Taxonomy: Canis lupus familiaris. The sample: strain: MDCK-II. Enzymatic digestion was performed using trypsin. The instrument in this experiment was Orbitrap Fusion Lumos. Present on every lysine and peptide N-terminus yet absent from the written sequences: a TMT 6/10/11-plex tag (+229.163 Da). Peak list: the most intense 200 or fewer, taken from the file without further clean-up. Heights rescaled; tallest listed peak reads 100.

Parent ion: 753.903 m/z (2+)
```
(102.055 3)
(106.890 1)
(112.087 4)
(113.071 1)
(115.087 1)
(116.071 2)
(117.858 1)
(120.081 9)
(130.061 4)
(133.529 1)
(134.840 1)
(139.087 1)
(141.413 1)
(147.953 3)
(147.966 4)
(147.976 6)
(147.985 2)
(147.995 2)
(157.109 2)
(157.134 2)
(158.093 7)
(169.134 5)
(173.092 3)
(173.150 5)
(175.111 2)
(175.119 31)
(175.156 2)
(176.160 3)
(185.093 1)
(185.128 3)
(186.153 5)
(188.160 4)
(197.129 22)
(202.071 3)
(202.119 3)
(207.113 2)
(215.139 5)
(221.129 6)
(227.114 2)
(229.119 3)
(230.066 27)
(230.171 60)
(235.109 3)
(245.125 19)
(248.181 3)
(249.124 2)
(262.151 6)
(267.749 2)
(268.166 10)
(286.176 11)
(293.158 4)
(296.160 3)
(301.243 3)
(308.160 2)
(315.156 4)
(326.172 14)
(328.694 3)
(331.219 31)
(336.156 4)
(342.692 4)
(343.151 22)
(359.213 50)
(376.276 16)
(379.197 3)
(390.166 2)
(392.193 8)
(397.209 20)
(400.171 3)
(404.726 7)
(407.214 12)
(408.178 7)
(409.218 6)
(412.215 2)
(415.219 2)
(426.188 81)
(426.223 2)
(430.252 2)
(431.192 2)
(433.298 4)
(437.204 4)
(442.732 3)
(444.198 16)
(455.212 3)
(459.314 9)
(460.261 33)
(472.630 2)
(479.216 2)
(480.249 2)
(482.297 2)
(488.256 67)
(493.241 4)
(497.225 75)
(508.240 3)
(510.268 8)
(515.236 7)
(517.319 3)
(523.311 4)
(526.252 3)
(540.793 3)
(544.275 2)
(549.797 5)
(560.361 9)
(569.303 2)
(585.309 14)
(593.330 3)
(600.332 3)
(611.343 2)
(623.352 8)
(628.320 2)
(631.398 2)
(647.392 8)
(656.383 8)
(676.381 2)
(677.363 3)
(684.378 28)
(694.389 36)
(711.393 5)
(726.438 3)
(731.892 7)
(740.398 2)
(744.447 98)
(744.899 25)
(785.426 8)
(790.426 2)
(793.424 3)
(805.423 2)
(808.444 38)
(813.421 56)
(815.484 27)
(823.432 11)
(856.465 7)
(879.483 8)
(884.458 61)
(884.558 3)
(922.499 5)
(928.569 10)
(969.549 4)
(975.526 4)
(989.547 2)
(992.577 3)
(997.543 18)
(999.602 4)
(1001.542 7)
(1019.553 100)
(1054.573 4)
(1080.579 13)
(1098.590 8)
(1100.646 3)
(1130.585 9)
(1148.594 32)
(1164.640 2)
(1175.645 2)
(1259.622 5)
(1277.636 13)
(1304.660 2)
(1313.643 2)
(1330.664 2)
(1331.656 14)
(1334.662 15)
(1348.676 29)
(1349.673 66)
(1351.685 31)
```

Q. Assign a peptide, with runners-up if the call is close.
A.
  EEPVEALTFSR	99%

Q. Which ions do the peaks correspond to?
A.
- y1, 175.12
- y2, 262.15
- y3, 409.22
- y4, 510.27
- y5, 623.35
- y6, 694.39
- y7, 823.43
- y8, 922.50
- y9, 1019.55
- y10, 1148.59
- b1, 359.21
- b2, 488.26
- b3, 585.31
- b4, 684.38
- b5, 813.42
- b6, 884.46
- b7, 997.54
- b8, 1098.59
- y1-H2O, 157.11
- y1-NH3, 158.09
- y2-NH3, 245.13
- y3-NH3, 392.19
- y4-NH3, 493.24
- y6-H2O, 676.38
- y6-NH3, 677.36
- y7-H2O, 805.42
- y9-H2O, 1001.54
- y10-H2O, 1130.59
- b8-H2O, 1080.58
- a1, 331.22
- a2, 460.26
- a4, 656.38
- a5, 785.43
- a6, 856.47
- a7, 969.55
- precursor-H2O++, 744.90
- AL-CO internal, 157.13
- PV-CO internal, 169.13
- AL internal, 185.13
- PV internal, 197.13
- FS-CO internal, 207.11
- LT internal, 215.14
- TF-CO internal, 221.13
- VE internal, 229.12
- FS internal, 235.11
- TF internal, 249.12
- ALT-H2O internal, 268.17
- ALT internal, 286.18
- EPV-H2O internal, 308.16
- EPV internal, 326.17
- TFS internal, 336.16
- PVEA internal, 397.21
- EALT internal, 415.22
- EPVE internal, 455.21
- PVEALT internal, 611.34
- immonium E, 102.06
- immonium R-NH3, 112.09
- immonium F, 120.08
- intact tag, 230.17

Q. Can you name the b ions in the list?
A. b1, b2, b3, b4, b5, b6, b7 and b8.